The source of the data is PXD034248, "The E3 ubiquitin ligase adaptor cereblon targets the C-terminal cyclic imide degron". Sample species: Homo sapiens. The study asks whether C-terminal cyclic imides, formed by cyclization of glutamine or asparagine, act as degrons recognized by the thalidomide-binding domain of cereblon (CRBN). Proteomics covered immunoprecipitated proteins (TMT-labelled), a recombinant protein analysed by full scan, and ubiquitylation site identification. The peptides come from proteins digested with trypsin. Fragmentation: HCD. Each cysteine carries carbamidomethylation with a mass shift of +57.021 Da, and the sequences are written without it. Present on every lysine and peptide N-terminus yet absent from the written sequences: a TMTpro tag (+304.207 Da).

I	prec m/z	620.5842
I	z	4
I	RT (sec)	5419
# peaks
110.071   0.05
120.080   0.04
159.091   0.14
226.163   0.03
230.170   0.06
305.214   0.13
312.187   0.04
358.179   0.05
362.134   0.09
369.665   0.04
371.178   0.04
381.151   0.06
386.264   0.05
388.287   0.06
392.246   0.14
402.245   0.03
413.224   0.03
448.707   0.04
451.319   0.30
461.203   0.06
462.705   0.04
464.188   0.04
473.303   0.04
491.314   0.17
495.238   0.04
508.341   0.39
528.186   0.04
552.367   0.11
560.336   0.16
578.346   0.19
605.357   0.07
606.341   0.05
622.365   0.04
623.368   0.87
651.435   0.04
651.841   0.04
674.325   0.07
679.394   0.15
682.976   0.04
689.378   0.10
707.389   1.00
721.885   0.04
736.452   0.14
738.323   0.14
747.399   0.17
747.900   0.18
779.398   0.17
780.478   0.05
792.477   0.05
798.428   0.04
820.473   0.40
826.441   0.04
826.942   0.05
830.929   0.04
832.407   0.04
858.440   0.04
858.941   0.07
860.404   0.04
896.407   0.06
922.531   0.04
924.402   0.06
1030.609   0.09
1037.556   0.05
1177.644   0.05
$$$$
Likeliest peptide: SVSELPIM(ox)HQDWLN(deam)GK
Probability: 99%
Calculated monoisotopic mass: 2478.3074 Da | Intensity explained: 75%
Peak assignments: 110.07 -> immonium H | 159.09 -> immonium W | 226.16 -> y1 2+ | 305.21 -> cleaved tag | 312.19 -> y3 2+ | 358.18 -> int PIM(ox) | 381.15 -> int HQD | 392.25 -> b1 | 451.32 -> y1 | 473.30 -> b2-H2O | 491.31 -> b2 | 495.24 -> int PIM(ox)H | 508.34 -> y2 | 528.19 -> int M(ox)HQD | 560.34 -> b3-H2O | 578.35 -> b3 | 605.36 -> y3-H2O | 606.34 -> y3-NH3 | 623.37 -> y3 | 651.84 -> y8 2+ | 679.39 -> a4 | 689.38 -> b4-H2O | 707.39 -> b4 | 721.89 -> b10 2+ | 736.45 -> y4 | 738.32 -> int PIM(ox)HQD | 779.40 -> b11 2+ | 792.48 -> a5 | 820.47 -> b5 | 922.53 -> y5 | 1030.61 -> b7 | 1037.56 -> y6 | 1177.64 -> b8